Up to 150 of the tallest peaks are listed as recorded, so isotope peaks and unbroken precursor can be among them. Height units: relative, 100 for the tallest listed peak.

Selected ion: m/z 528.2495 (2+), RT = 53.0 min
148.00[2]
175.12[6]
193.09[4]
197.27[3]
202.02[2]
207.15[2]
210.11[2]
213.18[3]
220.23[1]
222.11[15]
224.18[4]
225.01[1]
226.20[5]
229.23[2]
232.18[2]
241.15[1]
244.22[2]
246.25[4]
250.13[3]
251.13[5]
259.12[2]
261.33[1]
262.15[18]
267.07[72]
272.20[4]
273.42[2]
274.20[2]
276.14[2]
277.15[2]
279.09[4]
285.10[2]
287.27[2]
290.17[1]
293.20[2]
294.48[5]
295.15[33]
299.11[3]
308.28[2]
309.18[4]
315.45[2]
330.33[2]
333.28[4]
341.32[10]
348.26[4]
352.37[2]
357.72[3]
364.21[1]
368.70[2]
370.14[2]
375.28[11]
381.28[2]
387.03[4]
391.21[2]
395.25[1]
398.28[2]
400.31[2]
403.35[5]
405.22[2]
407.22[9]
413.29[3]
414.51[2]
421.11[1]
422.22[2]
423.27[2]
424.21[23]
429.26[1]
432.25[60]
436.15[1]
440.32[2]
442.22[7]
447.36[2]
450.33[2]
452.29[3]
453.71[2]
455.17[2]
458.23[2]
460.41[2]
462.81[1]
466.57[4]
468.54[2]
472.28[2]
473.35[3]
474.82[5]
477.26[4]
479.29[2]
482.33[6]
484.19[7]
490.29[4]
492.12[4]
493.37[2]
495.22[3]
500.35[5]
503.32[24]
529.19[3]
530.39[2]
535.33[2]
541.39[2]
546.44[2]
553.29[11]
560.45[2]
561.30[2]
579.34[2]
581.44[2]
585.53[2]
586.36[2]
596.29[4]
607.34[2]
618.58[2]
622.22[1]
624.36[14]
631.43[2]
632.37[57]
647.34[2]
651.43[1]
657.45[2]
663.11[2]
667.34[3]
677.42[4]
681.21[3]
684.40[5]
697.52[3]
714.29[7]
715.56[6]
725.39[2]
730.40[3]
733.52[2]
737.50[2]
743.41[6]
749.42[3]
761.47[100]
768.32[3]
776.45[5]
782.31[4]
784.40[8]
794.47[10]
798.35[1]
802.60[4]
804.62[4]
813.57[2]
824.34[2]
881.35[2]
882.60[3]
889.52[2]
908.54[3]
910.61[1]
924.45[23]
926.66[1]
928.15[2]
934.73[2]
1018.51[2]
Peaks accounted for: y1 +R at 175.12; y2 +S at 262.15; y3 +I at 375.28; y4 +G at 432.25; y5 +A at 503.32; y6 +E at 632.37; y7 +E at 761.47; y8 +Y at 924.45; b2 +MY at 295.15; b3 +E at 424.21; b4 +E at 553.29; b5 +A at 624.36; b6 +G at 681.21; b7 +I at 794.47; b8 +S at 881.35; y2-18 at 244.22; y7-18 at 743.41; b7-18 at 776.45; a2 at 267.07
Interpretation: MYEEAGISR
Match confidence: 0.99
Modifications: none
Mass error: +8.6 ppm
Intensity explained: 56%
Bond coverage: 8 of 8
Neutral mass: 1054.484 Da
Order not shown by the fragments: none

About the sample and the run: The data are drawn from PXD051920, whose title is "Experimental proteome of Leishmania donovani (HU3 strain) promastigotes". The sample analysed here came from Leishmania donovani. Experimental condition: strain: HU3; material: promastigote cells; time: mid-logarithmic growth phase; medium: RPMI with 10% fetal bovine serum and hemin. Digestion enzyme: trypsin. Note that the instrument was LTQ Orbitrap Velos. Expect fragment mass errors of up to 0.5 m/z.